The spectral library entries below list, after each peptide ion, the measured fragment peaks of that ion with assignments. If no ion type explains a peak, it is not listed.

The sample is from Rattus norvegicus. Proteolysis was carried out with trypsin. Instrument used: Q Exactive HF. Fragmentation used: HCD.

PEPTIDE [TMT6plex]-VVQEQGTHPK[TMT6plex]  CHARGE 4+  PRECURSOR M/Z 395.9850
[101.071, 205] imm(Q)
[102.056, 150] imm(E)
[110.072, 715] imm(H)
[230.171, 487] intact tag
[235.120, 32] int HP
[237.169, 79] y2^2+
[296.137, 44] int GTH
[301.244, 194] a1
[305.699, 87] y3^2+
[329.239, 675] b1
[376.276, 479] y1
[384.732, 102] y5^2+
[400.315, 44] a2
[428.310, 472] b2
[439.758, 83] y6-18^2+
[440.251, 184] y6-17^2+
[473.330, 999] y2
[504.274, 50] y7-18^2+
[556.365, 154] b3
[568.803, 43] y8-17^2+
[685.414, 44] b4
ID confidence: firm, 99%

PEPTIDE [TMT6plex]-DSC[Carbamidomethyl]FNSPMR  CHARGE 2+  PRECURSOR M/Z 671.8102
[112.087, 132] imm(R-17)
[158.093, 162] y1-17
[175.119, 940] y1
[230.171, 999] intact tag
[345.197, 352] b1
[386.186, 407] y3-17
[403.212, 141] y3
[490.245, 107] y4
[592.264, 190] b3
[662.808, 148] parent-18^2+
[663.302, 223] parent-17^2+
[739.326, 145] b4
[853.372, 287] b5
[912.406, 149] a6
[922.393, 105] b6-18
[940.399, 408] b6
[998.416, 418] y8
[1168.488, 154] b8
ID confidence: firm, 99%

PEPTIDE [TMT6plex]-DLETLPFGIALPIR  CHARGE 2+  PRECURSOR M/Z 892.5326
[120.081, 215] imm(F)
[175.119, 369] y1
[183.149, 180] int LP-28
[211.145, 278] int LP
[230.171, 565] intact tag
[345.199, 647] b1
[368.230, 489] y3-17
[385.256, 332] y3
[458.279, 221] b2
[498.347, 104] y4
[559.336, 130] a3
[587.328, 573] b3
[688.371, 584] b4
[783.448, 152] b5-18
[801.455, 999] b5
[883.533, 182] parent-18^2+
[884.027, 299] parent-17^2+
[983.610, 992] y9
[1045.576, 115] b7
[1102.587, 129] b8
[1197.736, 412] y11
[1215.684, 156] b9
[1286.722, 185] b10
[1326.756, 314] y12
[1439.852, 199] y13
ID confidence: firm, 99%

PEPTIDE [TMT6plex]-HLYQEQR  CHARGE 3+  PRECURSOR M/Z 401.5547
[101.072, 145] imm(Q)
[110.072, 361] imm(H)
[112.087, 215] imm(R-17)
[136.076, 582] imm(Y)
[158.093, 263] y1-17
[175.119, 999] y1
[184.119, 137] b1^2+
[230.170, 421] intact tag
[286.151, 157] y2-17
[303.179, 280] y2
[339.235, 105] a1
[367.230, 540] b1
[432.222, 115] y3
[480.314, 238] b2
[543.250, 82] y4-17
[560.281, 172] y4
[643.387, 67] b3
[723.338, 79] y5
ID confidence: firm, 99%